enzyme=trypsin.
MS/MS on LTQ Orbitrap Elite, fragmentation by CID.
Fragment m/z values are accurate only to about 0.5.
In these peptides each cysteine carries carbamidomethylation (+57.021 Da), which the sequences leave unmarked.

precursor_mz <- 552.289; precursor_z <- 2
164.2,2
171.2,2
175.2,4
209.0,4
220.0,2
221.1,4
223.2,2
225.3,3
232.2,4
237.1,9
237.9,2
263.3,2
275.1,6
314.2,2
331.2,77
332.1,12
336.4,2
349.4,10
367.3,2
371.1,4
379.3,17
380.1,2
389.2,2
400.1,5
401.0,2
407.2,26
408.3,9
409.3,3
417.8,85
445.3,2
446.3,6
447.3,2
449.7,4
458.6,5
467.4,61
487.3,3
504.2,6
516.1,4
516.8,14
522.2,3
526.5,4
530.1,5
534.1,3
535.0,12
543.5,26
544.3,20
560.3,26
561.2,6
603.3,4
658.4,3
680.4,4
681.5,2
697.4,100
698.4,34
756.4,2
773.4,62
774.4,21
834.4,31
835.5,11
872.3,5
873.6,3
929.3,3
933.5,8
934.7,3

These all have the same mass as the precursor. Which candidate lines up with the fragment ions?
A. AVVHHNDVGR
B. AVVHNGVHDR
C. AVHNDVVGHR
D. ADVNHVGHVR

Answer: A
The b and y ion matches total 19 for A, 12 for B, 6 for C and 5 for D.

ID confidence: firm
Annotated peaks:
m/z 171.2: b2
m/z 175.2: y1
m/z 232.2: y2
m/z 314.2: y3-NH3
m/z 331.2: y3
m/z 349.4: y6²⁺
m/z 379.3: a4
m/z 389.2: b4-H2O
m/z 407.2: b4
m/z 408.3: b4 isotope
m/z 417.8: y7²⁺
m/z 446.3: y4
m/z 447.3: y4 isotope
m/z 467.4: y8²⁺
m/z 516.8: y9²⁺
m/z 543.5: p-H2O²⁺
m/z 560.3: y5
m/z 561.2: y5 isotope
m/z 658.4: b6
m/z 680.4: y6-NH3
m/z 681.5: y6-NH3 isotope
m/z 697.4: y6
m/z 698.4: y6 isotope
m/z 756.4: b7-NH3
m/z 773.4: b7
m/z 774.4: b7 isotope
m/z 834.4: y7
m/z 835.5: y7 isotope
m/z 933.5: y8